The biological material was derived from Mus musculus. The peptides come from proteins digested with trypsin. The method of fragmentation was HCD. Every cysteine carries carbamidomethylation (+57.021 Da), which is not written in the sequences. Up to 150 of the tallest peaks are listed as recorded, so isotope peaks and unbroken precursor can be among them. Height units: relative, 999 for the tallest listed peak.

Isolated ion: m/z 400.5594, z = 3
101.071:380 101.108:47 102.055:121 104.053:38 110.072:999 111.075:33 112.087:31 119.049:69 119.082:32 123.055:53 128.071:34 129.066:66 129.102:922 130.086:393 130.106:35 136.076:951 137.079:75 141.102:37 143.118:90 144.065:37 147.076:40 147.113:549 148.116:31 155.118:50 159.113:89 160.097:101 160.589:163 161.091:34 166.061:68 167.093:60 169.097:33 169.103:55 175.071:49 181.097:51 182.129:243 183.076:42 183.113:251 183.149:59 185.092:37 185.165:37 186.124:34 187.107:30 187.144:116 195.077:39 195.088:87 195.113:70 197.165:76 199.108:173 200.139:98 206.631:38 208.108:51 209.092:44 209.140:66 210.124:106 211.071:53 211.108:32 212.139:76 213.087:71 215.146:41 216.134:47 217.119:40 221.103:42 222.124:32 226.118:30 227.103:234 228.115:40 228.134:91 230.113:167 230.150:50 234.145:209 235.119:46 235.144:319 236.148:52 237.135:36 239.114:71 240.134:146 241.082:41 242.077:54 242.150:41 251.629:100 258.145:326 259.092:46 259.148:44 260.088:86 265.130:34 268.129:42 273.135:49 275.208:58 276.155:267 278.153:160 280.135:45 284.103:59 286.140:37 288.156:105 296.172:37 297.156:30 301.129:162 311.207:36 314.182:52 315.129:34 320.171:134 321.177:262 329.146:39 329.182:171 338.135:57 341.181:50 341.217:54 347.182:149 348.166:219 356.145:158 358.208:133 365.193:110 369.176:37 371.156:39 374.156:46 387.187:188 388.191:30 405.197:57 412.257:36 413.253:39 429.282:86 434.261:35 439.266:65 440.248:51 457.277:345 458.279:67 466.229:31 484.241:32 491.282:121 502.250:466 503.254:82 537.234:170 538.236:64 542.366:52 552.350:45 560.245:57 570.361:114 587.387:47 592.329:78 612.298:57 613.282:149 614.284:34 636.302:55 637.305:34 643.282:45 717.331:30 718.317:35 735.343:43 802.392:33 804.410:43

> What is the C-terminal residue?
That is lysine (K).

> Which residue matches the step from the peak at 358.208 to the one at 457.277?
A gap of 99.069 fits valine (V), residue mass 99.068.

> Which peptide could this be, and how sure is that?
#1 KTQVLQPEEK (99%)

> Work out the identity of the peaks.
y1-18 = 129.102 | y1 = 147.113 | y4 = 502.250 | y1-17 = 130.086 | Imm-Q = 101.071 | b4 = 457.277 | y2-18 = 258.145 | y2 = 276.155 | y3-18 = 387.187 | int(TQV) = 329.182 | int(PEE) = 356.145 | y5-17 = 613.282 | b3 = 358.208 | Imm-E = 102.055 | b5 = 570.361 | y4(2+) = 251.629 | a4 = 429.282 | y4 M+1 = 503.254 | b2-18 = 212.139 | b4 M+1 = 458.279 | b4-18 = 439.266 | y5-18 = 612.298 | y3 = 405.197 | int(PEE-18) = 338.135 | int(QVL) = 341.217 | a5 = 542.366 | b4-17 = 440.248 | b3-17 = 341.181 | b2 = 230.150 | a1 = 101.108 | b5-18 = 552.350 | y2-18 M+1 = 259.148 | y1-18 M+1 = 130.106 | y5-17 M+1 = 614.284 | y4-18 = 484.241 | y1 M+1 = 148.116 | y3-18 M+1 = 388.191